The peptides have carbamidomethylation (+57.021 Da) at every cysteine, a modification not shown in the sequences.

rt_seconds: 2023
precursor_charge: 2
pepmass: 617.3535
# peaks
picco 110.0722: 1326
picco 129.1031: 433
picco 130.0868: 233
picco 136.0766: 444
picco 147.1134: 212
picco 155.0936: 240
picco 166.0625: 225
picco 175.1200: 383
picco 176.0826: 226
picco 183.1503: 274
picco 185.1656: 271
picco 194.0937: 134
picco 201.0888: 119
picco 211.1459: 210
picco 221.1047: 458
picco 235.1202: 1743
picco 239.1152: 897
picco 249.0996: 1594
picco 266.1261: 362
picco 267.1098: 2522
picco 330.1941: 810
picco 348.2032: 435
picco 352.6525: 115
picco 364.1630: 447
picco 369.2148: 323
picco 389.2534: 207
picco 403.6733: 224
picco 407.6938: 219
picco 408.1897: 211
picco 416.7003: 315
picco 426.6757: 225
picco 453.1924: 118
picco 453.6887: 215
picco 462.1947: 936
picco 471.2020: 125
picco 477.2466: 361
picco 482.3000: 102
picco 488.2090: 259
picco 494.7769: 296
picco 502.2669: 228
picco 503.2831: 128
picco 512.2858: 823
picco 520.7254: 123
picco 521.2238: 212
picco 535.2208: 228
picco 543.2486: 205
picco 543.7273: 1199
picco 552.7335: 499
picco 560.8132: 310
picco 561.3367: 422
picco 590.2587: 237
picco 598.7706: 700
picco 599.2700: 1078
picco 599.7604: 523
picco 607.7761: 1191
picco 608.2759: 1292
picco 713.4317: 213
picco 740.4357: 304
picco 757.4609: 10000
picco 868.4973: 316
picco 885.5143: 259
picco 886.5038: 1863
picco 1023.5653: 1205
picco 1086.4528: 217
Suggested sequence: LPHQ[+0.9840]PVTAITR [99%]
Elemental formula: C55H92N16O16 | Calculated mass: 1232.6877 Da | Error: +3.8 ppm | Taxon: Homo sapiens | Residues whose order the peaks leave open: P5-V6, T7-A8, I9-T10
Ion assignments: immonium H = 110.0722, y1 = 175.1200, a2 = 183.1503, b2 = 211.1459, internal PH = 235.1202, internal HQ[+0.9840]-CO = 239.1152, internal HQ[+0.9840] = 267.1098, b3-H2O = 330.1941, b3 = 348.2032, internal PHQ[+0.9840] = 364.1630, internal PVTA = 369.2148, y3 = 389.2534, b4 = 477.2466, internal PVTAI = 482.3000, y9-H2O^2 = 503.2831, y9^2 = 512.2858, y10^2 = 560.8132, y5 = 561.3367, y7-NH3 = 740.4357, y7 = 757.4609, y8-H2O = 868.4973, y8 = 886.5038, y9 = 1023.5653

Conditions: This one is from Homo sapiens. The digesting enzyme was trypsin. How were the ions fragmented? By HCD.